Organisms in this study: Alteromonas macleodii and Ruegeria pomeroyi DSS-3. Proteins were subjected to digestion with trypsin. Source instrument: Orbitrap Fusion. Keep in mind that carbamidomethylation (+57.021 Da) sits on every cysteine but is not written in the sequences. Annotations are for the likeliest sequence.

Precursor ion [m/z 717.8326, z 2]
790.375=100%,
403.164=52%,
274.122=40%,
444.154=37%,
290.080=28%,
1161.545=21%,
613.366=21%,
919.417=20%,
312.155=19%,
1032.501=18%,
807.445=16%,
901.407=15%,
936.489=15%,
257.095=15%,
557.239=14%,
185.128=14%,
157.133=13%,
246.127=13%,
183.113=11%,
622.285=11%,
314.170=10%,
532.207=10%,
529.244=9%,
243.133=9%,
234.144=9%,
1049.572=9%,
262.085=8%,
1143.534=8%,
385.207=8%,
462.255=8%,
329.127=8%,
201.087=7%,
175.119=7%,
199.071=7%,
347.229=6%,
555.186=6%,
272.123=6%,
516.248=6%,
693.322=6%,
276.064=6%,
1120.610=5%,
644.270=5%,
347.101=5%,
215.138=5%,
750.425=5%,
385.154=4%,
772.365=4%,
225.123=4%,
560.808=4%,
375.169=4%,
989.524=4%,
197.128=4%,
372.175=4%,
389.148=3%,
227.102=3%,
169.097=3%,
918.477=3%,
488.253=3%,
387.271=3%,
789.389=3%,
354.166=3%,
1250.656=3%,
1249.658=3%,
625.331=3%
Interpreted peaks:
y2 +SK: 234.144
y3 +I: 347.229
y4 +D: 462.255
y5 +C: 622.285
y6 +A: 693.322
y7 +P: 790.375
y8 +E: 919.417
y9 +L: 1032.501
y10 +E: 1161.545
b2 +LC: 274.122
b3 +E: 403.164
b4 +L: 516.248
y7-H2O: 772.365
y8-H2O: 901.407
y10-H2O: 1143.534
b3-H2O: 385.154
a2: 246.127
a3: 375.169
a4: 488.253
PA internal: 169.097
EL-CO internal: 215.138
EL-H2O internal: 225.123
EP internal: 227.102
EL internal: 243.133
CE-CO internal: 262.085
CD internal: 276.064
CE internal: 290.080
PAC internal: 329.127
ACD internal: 347.101
ELE-H2O internal: 354.166
ELE internal: 372.175
CDI internal: 389.148
PACD internal: 444.154
CELE internal: 532.207
PACDI internal: 557.239
PACDIS internal: 644.270
Plausible peptides: {"LCELEPACDISK": "99%"}
PTMs: only the fixed ones; Theoretical neutral mass: 1433.6531 Da; Precursor error: -1.7 ppm; Backbone bonds with an ion: 9 of 11; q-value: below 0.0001; Species: Ruegeria pomeroyi